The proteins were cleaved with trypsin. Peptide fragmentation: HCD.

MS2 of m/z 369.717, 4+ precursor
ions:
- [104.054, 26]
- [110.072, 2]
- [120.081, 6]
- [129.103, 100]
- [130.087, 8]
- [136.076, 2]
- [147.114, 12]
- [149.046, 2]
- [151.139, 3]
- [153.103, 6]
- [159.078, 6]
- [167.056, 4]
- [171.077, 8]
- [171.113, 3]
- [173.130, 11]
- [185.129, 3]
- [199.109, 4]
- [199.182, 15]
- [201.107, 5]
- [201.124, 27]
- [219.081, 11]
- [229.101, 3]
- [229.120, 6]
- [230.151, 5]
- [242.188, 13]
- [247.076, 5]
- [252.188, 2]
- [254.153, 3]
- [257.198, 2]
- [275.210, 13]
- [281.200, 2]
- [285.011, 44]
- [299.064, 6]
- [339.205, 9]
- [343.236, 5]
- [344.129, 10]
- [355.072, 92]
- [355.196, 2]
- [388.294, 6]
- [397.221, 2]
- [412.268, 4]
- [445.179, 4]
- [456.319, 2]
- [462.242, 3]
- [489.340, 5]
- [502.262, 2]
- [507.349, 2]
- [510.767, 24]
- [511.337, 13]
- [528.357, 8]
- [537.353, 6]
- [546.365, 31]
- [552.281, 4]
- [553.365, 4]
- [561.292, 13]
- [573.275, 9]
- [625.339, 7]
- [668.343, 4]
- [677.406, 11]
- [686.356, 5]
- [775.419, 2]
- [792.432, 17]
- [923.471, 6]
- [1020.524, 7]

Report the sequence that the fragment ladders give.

Precursor (4+) at m/z 369.717: neutral mass 1474.839 Da.

From a start of water plus a proton (19.018), the y ions read from the C-terminal end:
y1 147.114: +128.096 = K
y2 275.210: +128.096 = K
y3 388.294: +113.084 = L/I
y4 489.340: +101.046 = T
y5 546.365: +57.025 = G
y6 677.406: +131.041 = M
y7 792.432: +115.026 = D
y8 923.471: +131.039 = M
y9 1020.524: +97.053 = P
Delta (MH+ - last y): 455.32 = an unassigned stretch

Reading the b ions from the N-terminus, with a proton (1.007) as the start:
b(n) 456.319: +455.312 = an unassigned stretch
b(n) 553.365: +97.046 = P

These steps get as far as [gap 455.312]PMDMGTLKK, leaving the gaps open. Read L as L or I.

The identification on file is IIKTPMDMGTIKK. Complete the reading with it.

Gap 455.312 -> IIKT (455.311)
Total: 1474.825 Da calculated, 1474.839 Da from the precursor.

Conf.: 99%
Fragment assignments:
* 104.054 = Imm-M
* 129.103 = y(1)-H2O
* 130.087 = y(1)-NH3
* 147.114 = y(1)
* 199.182 = a(2)
* 257.198 = y(2)-H2O
* 275.210 = y(2)
* 339.205 = y(6)++
* 343.236 = int. IKT
* 344.129 = int. PMD
* 388.294 = y(3)
* 445.179 = int. TPMD
* 456.319 = b(4)
* 462.242 = y(8)++
* 489.340 = y(4)
* 510.767 = y(9)++
* 528.357 = y(5)-H2O
* 546.365 = y(5)
* 552.281 = y(10)-H2O++
* 553.365 = b(5)
* 561.292 = y(10)++
* 625.339 = y(11)++
* 677.406 = y(6)
* 792.432 = y(7)
* 923.471 = y(8)
* 1020.524 = y(9)